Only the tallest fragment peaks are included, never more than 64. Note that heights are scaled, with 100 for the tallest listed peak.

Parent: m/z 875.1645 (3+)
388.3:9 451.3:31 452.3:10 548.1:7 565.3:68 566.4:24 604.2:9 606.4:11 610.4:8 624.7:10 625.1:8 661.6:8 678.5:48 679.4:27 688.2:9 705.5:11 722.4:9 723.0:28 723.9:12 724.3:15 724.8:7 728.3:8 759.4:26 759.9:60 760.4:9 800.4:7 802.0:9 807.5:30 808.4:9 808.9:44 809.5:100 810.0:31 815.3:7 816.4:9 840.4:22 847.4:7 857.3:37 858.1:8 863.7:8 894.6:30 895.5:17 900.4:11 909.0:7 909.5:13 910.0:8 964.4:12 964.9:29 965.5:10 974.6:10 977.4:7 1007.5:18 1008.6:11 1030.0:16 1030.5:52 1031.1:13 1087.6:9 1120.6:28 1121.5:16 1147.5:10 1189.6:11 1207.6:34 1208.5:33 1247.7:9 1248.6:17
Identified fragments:
| m/z | ion |
|---|---|
| 451.3 | y(1) |
| 565.3 | y(2) |
| 678.5 | y(3) |
| 807.5 | y(4) |
| 894.6 | y(5) |
| 1007.5 | y(6) |
| 1248.6 | y(9) |
| 625.1 | y(9)^2 |
| 606.4 | b(3) |
| 705.5 | b(4) |
| 1120.6 | b(8) |
| 1207.6 | b(9) |
| 759.9 | b(13)^2 |
| 808.9 | b(14)^2 |
| 909.0 | b(16)^2 |
| 1030.5 | b(18)^2 |
| 661.6 | y(3)-NH3 |
| 1189.6 | b(9)-H2O |
| 452.3 | y(1) 13C |
| 566.4 | y(2) 13C |
| 679.4 | y(3) 13C |
| 808.4 | y(4) 13C |
| 895.5 | y(5) 13C |
| 1008.6 | y(6) 13C |
| 1121.5 | b(8) 13C |
| 1208.5 | b(9) 13C |
Ranked matches:
* [+304.2071]-TTVVTDQASPAAAVLSELNK[+304.2071] [confident, 99%]
Mods: a TMTpro tag on the N-terminus and a TMTpro tag on K20 | Cleavages seen: 12 of 19 | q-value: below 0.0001 | Protein match: Malonyl CoA-acyl carrier protein transacylase (KY5_7335, A0A291QLL4) | Precursor neutral mass: 2622.472 Da | Order taken from the database: T1-V3, T5-A8, P10-A11

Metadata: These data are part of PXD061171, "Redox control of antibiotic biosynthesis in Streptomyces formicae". In terms of species, the sample is from Streptomyces formicae. Sample details: material: whole-cell biomass; medium: SFM agar; time: 5 days growth. Proteins were digested with trypsin. Mass spectrometer: Orbitrap Eclipse. Fragmentation method: CID. Expect fragment mass errors of up to 0.5 m/z.